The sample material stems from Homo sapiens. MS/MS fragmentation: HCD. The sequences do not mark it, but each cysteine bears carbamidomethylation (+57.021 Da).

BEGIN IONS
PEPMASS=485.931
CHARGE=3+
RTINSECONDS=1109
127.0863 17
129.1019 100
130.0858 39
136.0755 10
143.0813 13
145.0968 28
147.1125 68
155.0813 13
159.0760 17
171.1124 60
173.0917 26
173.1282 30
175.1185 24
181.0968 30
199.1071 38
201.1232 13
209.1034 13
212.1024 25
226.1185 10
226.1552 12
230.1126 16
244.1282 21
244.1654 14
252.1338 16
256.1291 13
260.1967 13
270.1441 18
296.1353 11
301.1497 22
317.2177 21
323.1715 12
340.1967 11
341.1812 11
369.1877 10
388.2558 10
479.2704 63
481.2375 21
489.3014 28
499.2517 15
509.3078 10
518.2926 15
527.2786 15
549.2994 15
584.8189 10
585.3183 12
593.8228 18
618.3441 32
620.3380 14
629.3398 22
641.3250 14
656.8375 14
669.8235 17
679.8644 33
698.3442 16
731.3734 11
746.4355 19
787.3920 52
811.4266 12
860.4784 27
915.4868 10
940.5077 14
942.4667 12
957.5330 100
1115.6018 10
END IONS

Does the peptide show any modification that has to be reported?
No modifications to list.

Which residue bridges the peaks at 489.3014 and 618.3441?
The match is glutamate (E): gap 129.0427, residue mass 129.0426.

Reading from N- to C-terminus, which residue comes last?
Lysine, i.e. K.

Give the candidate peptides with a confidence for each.
PTAAGTPNKETAGLK
Confidence in the match: 0.99
Competing matches: none close

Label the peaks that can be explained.
147.1125 y1, 260.1967 y2, 317.2177 y3, 388.2558 y4, 489.3014 y5, 618.3441 y6, 746.4355 y7, 860.4784 y8, 957.5330 y9, 479.2704 y9(2+), 1115.6018 y11, 593.8228 y12(2+), 629.3398 y13(2+), 679.8644 y14(2+), 199.1071 b2, 270.1441 b3, 341.1812 b4, 499.2517 b6, 129.1019 y1-H2O, 130.0858 y1-NH3, 940.5077 y9-NH3, 549.2994 y11-H2O(2+), 584.8189 y12-H2O(2+), 620.3380 y13-H2O(2+), 181.0968 b2-H2O, 252.1338 b3-H2O, 323.1715 b4-H2O, 481.2375 b6-H2O, 171.1124 a2, 143.0813 AA internal, 145.0968 TA-CO internal, 155.0813 TA-H2O internal, 159.0760 GT internal, 173.0917 TA internal, 212.1024 PN internal, 226.1185 TAA-H2O internal, 230.1126 AGT internal, 244.1282 TAA internal, 256.1291 GTP internal, 301.1497 TAAG internal, 340.1967 PNK internal, 641.3250 PNKETA internal, 585.3183 y12-H2O(2+)+i

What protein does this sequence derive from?
Caldesmon (CALD1, Q05682), residues 725 to 739.